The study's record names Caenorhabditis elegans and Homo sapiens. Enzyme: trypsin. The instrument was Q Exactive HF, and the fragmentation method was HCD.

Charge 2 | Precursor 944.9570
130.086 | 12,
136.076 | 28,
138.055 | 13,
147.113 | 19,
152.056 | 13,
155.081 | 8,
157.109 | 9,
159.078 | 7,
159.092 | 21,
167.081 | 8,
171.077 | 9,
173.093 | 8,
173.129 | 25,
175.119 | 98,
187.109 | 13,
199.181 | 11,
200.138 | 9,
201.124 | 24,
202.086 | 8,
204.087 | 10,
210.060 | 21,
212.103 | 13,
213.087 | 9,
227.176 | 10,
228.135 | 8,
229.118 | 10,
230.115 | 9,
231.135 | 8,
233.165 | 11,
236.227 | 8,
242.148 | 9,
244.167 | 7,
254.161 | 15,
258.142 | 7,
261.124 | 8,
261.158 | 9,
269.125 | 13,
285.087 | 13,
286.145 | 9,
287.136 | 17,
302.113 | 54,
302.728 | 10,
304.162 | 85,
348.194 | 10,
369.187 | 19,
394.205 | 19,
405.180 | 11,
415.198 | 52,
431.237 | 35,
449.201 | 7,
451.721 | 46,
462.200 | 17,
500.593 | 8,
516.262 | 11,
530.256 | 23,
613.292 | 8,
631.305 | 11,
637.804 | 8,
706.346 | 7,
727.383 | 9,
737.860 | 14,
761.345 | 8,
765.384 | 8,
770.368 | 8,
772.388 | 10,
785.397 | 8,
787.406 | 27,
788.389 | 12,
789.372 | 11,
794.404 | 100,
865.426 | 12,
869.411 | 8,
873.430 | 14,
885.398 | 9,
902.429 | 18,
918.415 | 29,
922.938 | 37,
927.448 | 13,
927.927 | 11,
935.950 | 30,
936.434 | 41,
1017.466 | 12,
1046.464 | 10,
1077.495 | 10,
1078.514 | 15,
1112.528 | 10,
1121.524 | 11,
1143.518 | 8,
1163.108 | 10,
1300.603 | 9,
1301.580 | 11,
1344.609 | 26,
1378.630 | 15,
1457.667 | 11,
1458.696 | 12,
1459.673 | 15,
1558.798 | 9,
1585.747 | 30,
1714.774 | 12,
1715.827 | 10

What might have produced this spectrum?
WDIISASVDDRTPEER (0.99)

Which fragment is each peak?
157.109: y1-H2O, 159.078: internal-SA, 159.092: imm(W), 173.129: internal-IS-CO, 175.119: y1, 187.109: internal-SV, 199.181: internal-II-CO, 201.124: internal-IS, 227.176: internal-II, 229.118: internal-DI, 287.136: y2-NH3, 302.113: b2, 304.162: y2, 415.198: b3, 530.256: y4, 613.292: y5-H2O, 631.305: y5, 637.804: y11++, 737.860: y13++, 785.397: y14-H2O++, 787.406: y6, 794.404: y14++, 885.398: y7-NH3, 902.429: y7, 935.950: parent-H2O++, 936.434: parent-NH3++, 1017.466: y8, 1344.609: y12-NH3, 1585.747: b14